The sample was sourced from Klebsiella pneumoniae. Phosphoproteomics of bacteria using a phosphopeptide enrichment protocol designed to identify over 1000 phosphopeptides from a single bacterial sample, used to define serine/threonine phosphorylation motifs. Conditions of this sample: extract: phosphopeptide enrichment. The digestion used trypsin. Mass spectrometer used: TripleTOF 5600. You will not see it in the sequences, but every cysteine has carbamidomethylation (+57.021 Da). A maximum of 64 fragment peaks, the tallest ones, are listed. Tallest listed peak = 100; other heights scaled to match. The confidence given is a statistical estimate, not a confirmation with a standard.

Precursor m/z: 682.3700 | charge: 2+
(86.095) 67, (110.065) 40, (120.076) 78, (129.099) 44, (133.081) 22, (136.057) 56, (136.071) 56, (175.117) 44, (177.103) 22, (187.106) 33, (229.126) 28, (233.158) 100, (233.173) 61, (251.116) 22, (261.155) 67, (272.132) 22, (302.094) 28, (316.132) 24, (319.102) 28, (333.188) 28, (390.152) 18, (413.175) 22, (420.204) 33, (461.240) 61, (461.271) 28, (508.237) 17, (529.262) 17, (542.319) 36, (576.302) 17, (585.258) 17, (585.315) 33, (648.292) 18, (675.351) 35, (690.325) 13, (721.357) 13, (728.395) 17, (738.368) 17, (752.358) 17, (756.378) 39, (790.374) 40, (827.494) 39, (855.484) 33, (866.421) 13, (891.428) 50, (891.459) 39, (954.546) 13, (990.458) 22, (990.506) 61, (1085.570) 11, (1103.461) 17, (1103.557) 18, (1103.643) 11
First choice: FLLVTDVDTANR [secure]
PTMs: none
Chemical formula: C60H98N16O20
Calculated monoisotopic mass: 1362.7143 Da
Precursor mass error: +8.1 ppm
Order taken from the database: F1-L2, V7-D8, T9-N11
Peaks accounted for: 233.158 [a(2)], 86.095 [Imm-L/I], 261.155 [b(2)], 461.240 [y(4)], 891.428 [y(8)], 175.117 [y(1)], 790.374 [y(7)], 675.351 [y(6)], 272.132 [y(2)-NH3], 990.458 [y(9)], 1103.557 [y(10)], 1085.570 [y(10)-H2O]